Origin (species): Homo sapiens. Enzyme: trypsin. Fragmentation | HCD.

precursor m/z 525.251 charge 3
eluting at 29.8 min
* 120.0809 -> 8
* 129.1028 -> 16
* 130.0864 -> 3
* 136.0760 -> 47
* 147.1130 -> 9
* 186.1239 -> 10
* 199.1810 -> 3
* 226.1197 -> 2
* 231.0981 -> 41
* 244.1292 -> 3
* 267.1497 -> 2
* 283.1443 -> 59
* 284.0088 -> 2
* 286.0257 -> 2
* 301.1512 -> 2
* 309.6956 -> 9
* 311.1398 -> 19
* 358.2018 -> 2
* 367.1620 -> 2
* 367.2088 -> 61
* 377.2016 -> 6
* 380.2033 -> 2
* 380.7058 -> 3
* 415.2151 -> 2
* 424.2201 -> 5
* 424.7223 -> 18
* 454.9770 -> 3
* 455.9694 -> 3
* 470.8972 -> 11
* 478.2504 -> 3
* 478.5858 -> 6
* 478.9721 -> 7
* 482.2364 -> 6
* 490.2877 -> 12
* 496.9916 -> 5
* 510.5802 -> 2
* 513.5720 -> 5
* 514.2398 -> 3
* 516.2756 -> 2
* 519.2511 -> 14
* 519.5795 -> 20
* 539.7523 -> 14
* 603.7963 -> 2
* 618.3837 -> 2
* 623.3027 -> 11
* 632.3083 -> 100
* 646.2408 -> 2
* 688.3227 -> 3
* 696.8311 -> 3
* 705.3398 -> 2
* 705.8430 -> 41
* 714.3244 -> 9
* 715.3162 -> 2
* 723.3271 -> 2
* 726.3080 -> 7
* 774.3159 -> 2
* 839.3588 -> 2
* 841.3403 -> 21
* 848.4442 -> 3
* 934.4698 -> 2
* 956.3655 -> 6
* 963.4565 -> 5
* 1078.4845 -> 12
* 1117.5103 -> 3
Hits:
- YFGKN(deam)DDDKLTEK | 0.99
Elemental formula: C69H104N16O26 | Matched intensity: 88% | Taxon: Homo sapiens | Neutral mass: 1572.731 Da | Order taken from the database: T11-E12
Peak assignments: 120.0809 [immonium F] | 129.1028 [y1-H2O] | 130.0864 [y1-NH3] | 136.0760 [immonium Y] | 147.1130 [y1] | 186.1239 [internal GK] | 231.0981 [internal TE] | 244.1292 [internal KN(deam)] | 283.1443 [a2] | 301.1512 [internal GKN(deam)] | 309.6956 [y5^2] | 311.1398 [b2] | 358.2018 [y6-H2O^2] | 367.2088 [y6^2] | 377.2016 [y3] | 424.7223 [y7^2] | 470.8972 [y12^3] | 478.2504 [b4-H2O] | 482.2364 [y8^2] | 490.2877 [y4] | 519.2511 [prec-H2O^3] | 519.5795 [prec-NH3^3] | 539.7523 [y9^2] | 603.7963 [y10^2] | 618.3837 [y5] | 623.3027 [y11-H2O^2] | 632.3083 [y11^2] | 696.8311 [y12-H2O^2] | 705.8430 [y12^2] | 714.3244 [b12^2] | 726.3080 [b6] | 841.3403 [b7] | 848.4442 [y7] | 956.3655 [b8] | 963.4565 [y8] | 1078.4845 [y9]